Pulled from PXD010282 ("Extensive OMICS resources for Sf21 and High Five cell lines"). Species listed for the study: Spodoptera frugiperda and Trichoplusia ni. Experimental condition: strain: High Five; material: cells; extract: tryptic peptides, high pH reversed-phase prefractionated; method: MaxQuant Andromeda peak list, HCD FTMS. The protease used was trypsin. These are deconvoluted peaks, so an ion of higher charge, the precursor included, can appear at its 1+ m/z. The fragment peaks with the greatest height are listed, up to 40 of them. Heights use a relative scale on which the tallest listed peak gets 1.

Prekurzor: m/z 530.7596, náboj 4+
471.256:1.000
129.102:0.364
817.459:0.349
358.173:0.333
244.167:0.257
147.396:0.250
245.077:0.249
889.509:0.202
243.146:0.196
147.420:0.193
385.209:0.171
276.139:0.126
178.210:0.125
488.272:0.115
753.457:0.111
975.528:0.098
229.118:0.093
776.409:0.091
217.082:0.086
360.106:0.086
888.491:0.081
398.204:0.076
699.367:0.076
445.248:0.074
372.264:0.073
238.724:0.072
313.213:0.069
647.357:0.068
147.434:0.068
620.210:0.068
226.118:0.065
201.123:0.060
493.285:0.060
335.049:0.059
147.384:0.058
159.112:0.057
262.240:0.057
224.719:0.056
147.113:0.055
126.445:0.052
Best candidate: NKDIIDEDDSSAGLQM(+15.99)KPK [probable]; NKDIIDEDDSSGALQM(+15.99)KPK [unlikely]
Modifications: oxidation on M16
Share of listed intensity explained: 66%
Cleavages seen: 11 of 18
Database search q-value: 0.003
Protein match: Chromodomain-helicase-DNA-binding protein Mi-2 homolog isoform X1 (LOC113504594, A0A7E5WPT3)
Location: 685-703
Species: Trichoplusia ni
Measured neutral mass: 2119.009 Da
Annotated peaks (best match): 147.113 y(1); 244.167 y(2); 372.264 y(3); 647.357 y(5); 817.459 y(7); 888.491 y(8); 975.528 y(9); 488.272 y(9)(2+); 243.146 b(2); 358.173 b(3); 471.256 b(4); 699.367 b(6); 129.102 y(1)-18; 226.118 b(2)-17; 201.123 internal DI-28; 217.082 internal DE-28; 229.118 internal DI; 245.077 internal DE; 276.139 internal M(+15.99)K; 360.106 internal DED